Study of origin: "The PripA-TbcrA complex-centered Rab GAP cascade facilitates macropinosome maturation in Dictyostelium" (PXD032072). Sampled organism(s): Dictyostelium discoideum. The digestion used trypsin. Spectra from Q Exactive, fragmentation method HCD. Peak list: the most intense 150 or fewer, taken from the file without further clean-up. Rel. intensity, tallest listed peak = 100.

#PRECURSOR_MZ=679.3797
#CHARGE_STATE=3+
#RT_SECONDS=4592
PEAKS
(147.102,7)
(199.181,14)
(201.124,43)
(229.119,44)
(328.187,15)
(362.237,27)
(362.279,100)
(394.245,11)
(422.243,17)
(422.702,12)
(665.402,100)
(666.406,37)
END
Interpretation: DLVLLGEGFEANLPPNLPK (prob. 0.60)
Ion assignments: 665.402: y6, 229.119: b2, 201.124: a2, 666.406: y6 M+1, 422.243: int. NLPP, 328.187: b3